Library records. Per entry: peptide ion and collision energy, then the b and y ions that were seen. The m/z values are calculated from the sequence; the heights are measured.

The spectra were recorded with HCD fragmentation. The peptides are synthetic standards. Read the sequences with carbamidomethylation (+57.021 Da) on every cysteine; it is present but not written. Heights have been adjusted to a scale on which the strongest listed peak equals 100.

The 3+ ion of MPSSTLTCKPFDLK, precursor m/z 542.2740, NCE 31
147.1128 23 y1
229.1005 6 b2
260.1969 78 y2
310.1761 3 y5^2+
316.1326 4 b3
375.2238 5 y3
454.2390 4 y7^2+
504.2122 2 b5
504.7628 5 y8^2+
522.2922 3 y4
561.3048 4 y9^2+
611.8287 8 y10^2+
617.2963 2 b6
619.3450 41 y5
655.3447 20 y11^2+
683.3125 8 b12^2+
698.8607 51 y12^2+
718.3440 1 b7
747.3871 100 y13^2+
907.4706 10 y7
1006.4696 1 b9
1008.5182 17 y8
1121.6023 5 y9
1222.6500 3 y10
1309.6820 2 y11
1396.7141 2 y12

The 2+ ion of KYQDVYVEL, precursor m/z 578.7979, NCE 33
132.1019 76 y1
261.1445 17 y2
292.1656 5 b2
360.2129 2 y3
420.2242 14 b3
535.2511 27 b4
634.3195 70 b5
797.3828 100 b6
896.4512 59 b7
1025.4939 17 b8

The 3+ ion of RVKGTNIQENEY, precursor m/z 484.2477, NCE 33
182.0812 100 y1
256.1768 13 b2
271.6741 2 b5^2+
328.6956 8 b6^2+
384.2718 9 b3
385.2376 21 b7^2+
449.2669 31 b8^2+
513.7881 21 b9^2+
542.3409 9 b5
570.8096 25 b10^2+
635.3309 14 b11^2+
656.3839 27 b6
769.4679 21 b7
897.5265 13 b8
1026.5691 8 b9
1140.6119 1 b10

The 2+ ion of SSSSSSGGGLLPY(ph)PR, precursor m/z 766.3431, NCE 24
175.0713 3 b2
262.1034 1 b3
272.1717 13 y2
349.1354 2 b4
436.1674 2 b5
515.2014 3 y3
523.1995 2 b6
580.2209 1 b7
592.2790 2 y11^2+
612.2542 100 y4
635.7950 4 y12^2+
637.2424 2 b8
679.3110 8 y13^2+
694.2639 2 b9
722.8270 1 y14^2+
725.3382 44 y5
807.3479 13 b10
838.4222 6 y6
895.4437 10 y7
920.4319 23 b11
952.4652 14 y8
1009.4866 23 y9
1017.4847 1 b12
1096.5187 20 y10
1183.5507 11 y11
1260.5144 6 b13
1270.5828 3 y12
1357.6147 1 y13

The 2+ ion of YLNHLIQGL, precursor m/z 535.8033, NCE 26
132.1019 33 y1
189.1234 86 y2
277.1547 9 b2
317.1819 31 y3
321.1739 3 b5^2+
377.7159 5 b6^2+
391.1976 2 b3
430.2660 3 y4
441.7452 17 b7^2+
470.2560 13 b8^2+
528.2565 12 b4
641.3406 56 b5
680.4090 2 y6
754.4246 100 b6
794.4519 14 y7
882.4832 78 b7
907.5359 4 y8
939.5047 28 b8

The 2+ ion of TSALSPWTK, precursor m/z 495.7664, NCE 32
147.1128 9 y1
189.0870 46 b2
248.1605 21 y2
260.1241 23 b3
266.1499 2 y4^2+
373.2082 2 b4
434.2398 13 y3
531.2925 95 y4
618.3246 92 y5
731.4086 64 y6
802.4457 100 y7
889.4778 30 y8

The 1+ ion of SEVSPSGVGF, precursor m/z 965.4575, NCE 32
166.0863 3 y1
217.0819 36 b2
223.1077 22 y2
316.1503 22 b3
322.1761 4 y3
379.1976 5 y4
403.1823 20 b4
466.2296 7 y5
500.2351 4 b5
563.2824 100 y6
587.2672 2 b6
644.2886 18 b7
650.3144 20 y7
743.3570 8 b8
800.3785 5 b9

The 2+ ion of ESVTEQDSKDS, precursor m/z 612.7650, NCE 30
106.0499 13 y1
217.0819 34 b2
221.0768 24 y2
316.1503 7 b3
349.1718 25 y3
404.6696 5 y7^2+
417.1980 5 b4
436.2038 34 y4
455.1935 17 y8^2+
504.7276 6 y9^2+
546.2406 5 b5
551.2308 43 y5
679.2893 46 y6
789.3261 5 b7
808.3319 50 y7
909.3796 100 y8
1008.4480 18 y9
1095.4800 6 y10

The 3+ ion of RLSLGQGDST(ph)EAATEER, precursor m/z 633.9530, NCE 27
175.1190 9 y1
304.1616 16 y2
328.1979 10 b6^2+
356.7086 8 b7^2+
414.2221 7 b8^2+
433.2041 9 y3
470.3085 23 b4
527.3300 18 b5
534.2518 51 y4
605.2889 100 y5
612.7665 11 b11^2+
655.3886 28 b6
676.3260 79 y6
712.4100 10 b7
805.3687 14 y7
827.4370 55 b8
914.4690 16 b9

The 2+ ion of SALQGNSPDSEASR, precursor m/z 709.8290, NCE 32
159.0764 14 b2
175.1190 4 y1
262.1510 5 y2
272.1605 19 b3
333.1881 10 y3
381.1748 4 y7^2+
400.2191 5 b4
424.6909 1 y8^2+
457.2405 3 b5
462.2307 4 y4
549.2627 22 y5
571.2834 1 b6
574.2523 7 y11^2+
630.7944 4 y12^2+
658.3155 4 b7
664.2897 5 y6
761.3424 70 y7
848.3745 36 y8
962.4174 23 y9
1019.4388 100 y10
1147.4974 18 y11
1260.5815 2 y12

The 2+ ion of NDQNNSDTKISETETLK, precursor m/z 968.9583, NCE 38
147.1128 91 y1
230.0771 48 b2
260.1969 55 y2
358.1357 65 b3
361.2445 51 y3
472.1786 35 b4
490.2871 24 y4
586.2216 7 b5
591.3348 40 y5
720.3774 19 y6
807.4094 100 y7
920.4935 54 y8
1048.5885 20 y9
1130.5072 11 b10
1149.6361 23 y10
1264.6631 11 y11
1351.6951 9 y12
1465.7380 7 y13

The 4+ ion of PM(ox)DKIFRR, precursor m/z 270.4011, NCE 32
166.1137 5 y2^2+
175.1190 100 y1
239.6479 76 y3^2+
245.0954 8 b2
278.8363 6 y6^3+
296.1899 99 y4^2+
331.2201 6 y2
360.1224 8 b3
360.2374 44 y5^2+
417.7509 17 y6^2+
478.2885 16 y3
591.3726 3 y4